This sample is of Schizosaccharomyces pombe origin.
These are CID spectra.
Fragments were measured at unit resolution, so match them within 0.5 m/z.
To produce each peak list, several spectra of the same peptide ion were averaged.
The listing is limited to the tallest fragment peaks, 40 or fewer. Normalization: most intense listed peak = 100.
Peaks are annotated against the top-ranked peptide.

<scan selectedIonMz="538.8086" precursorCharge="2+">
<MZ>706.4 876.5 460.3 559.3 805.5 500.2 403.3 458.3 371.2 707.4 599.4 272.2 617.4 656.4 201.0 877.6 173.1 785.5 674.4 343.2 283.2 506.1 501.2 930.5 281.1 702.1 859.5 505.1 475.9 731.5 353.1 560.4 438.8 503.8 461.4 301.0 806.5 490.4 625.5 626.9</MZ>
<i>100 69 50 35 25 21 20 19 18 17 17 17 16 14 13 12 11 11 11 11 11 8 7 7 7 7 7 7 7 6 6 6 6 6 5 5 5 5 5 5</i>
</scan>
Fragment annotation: 403.3: y(4), 460.3: y(5), 559.3: y(6), 706.4: y(7), 805.5: y(8), 876.5: y(9), 438.8: y(9) 2+, 201.0: b(2), 272.2: b(3), 371.2: b(4), 617.4: b(6), 674.4: b(7), 731.5: b(8), 930.5: b(10), 353.1: b(4)-H2O, 500.2: b(5)-H2O, 599.4: b(6)-H2O, 656.4: b(7)-H2O, 173.1: a(2), 343.2: a(4), 490.4: a(5), 461.4: y(5) 13C, 501.2: b(5)-H2O 13C, 560.4: y(6) 13C, 707.4: y(7) 13C, 806.5: y(8) 13C, 877.6: y(9) 13C
Best candidate: SIAVFVGGQAK (confidence 0.99)
Matched intensity: 84%
Source protein: Antisense-enhancing sequence 1 (aes1, Q8NIL3)
Protein positions: 277-287
Order not shown by the fragments: S1-I2, Q9-A10